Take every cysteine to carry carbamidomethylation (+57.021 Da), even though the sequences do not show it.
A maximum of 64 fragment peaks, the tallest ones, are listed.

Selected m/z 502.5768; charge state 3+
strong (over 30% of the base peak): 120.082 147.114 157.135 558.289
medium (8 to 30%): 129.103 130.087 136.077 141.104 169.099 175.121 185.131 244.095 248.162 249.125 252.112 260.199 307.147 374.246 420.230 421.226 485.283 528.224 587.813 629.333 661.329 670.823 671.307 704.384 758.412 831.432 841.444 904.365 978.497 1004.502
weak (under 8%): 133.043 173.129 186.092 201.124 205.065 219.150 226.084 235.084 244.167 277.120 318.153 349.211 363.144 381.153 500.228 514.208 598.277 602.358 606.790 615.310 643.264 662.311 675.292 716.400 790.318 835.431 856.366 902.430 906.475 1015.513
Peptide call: FENHFDNVENLK - 99%
Calculated monoisotopic mass: 1504.6947 Da; Precursor mass error: +9.2 ppm; Share of listed intensity explained: 55%; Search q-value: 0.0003; Observed mass: 1504.709 Da
Peak annotations:
mz,ion
120.082,imm F
147.114,y1
558.289,y9^2+
129.103,y1-18
249.125,a2
978.497,y8
130.087,y1-17
831.432,y7
374.246,y3
252.112,int NH
244.095,int EN
260.199,y2
904.365,b7
485.283,y4-18
528.224,b4
671.307,b11-18^2+
670.823,y11-18^2+
500.228,a4
606.790,y10-17^2+
381.153,int ENH
790.318,b6
615.310,y10^2+
602.358,y5
277.120,b2
514.208,int NHFD
716.400,y6
363.144,int ENH-18
226.084,int EN-18
675.292,b5
Further peaks fit a co-eluting peptide: ALM[+15.9949]GLYHGQVLCK (3+, m/z 502.59): b2 185.131, y2 307.147, y3 420.230, y6 704.384, y7 841.444, y8 1004.502

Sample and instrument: The peptides result from digestion with trypsin. Mass spectrometer: Orbitrap Fusion Lumos. Fragmentation method: HCD.